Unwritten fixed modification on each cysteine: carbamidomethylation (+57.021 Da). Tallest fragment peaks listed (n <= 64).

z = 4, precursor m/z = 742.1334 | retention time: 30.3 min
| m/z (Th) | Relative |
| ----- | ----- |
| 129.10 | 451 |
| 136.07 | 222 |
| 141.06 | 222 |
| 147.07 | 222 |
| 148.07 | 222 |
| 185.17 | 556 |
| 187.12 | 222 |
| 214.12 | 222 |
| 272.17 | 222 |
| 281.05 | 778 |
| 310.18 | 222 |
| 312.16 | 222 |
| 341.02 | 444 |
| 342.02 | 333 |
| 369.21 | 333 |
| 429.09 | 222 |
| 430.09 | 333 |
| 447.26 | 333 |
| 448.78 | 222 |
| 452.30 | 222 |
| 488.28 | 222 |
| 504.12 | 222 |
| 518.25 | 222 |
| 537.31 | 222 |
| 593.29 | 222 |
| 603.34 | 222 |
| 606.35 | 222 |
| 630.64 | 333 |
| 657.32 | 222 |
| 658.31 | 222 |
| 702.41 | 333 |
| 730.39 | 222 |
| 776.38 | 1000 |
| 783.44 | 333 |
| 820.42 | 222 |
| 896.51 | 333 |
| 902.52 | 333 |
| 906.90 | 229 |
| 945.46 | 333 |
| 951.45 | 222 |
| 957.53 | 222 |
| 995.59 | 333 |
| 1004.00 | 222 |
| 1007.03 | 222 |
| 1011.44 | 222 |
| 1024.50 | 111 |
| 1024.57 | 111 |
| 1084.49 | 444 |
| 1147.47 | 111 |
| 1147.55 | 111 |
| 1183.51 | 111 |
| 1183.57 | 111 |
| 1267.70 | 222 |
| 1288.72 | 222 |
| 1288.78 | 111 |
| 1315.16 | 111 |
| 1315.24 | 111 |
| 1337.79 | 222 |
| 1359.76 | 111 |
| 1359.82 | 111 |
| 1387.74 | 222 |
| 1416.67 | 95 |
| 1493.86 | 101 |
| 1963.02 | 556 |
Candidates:
- ANELNKLLVASNFPSIAVHSAMPQEER [90%]
Mods: none
Chemical formula: C129H209N37O41S
Precursor error: -2.8 ppm
Share of listed intensity explained: 18%
Neutral mass: 2964.504 Da
Residues the ladder does not order: A1-L7, A10-N12, P14-A17, H19-M22, P23-R27
Fragment annotation: 776.38 y14++ | 1084.49 y9 | 783.44 b7 | 896.51 b8 | 995.59 b9 | 658.31 y5 | 1267.70 b12 | 1183.57 y10

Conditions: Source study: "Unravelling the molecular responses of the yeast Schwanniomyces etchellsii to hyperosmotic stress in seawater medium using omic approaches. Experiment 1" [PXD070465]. Recorded for this sample: organism: Schwanniomyces etchellsii; strain: CECT 11406; material: yeast cells. Digestion was done with trypsin. Tandem mass spectra were obtained on TripleTOF 6600+.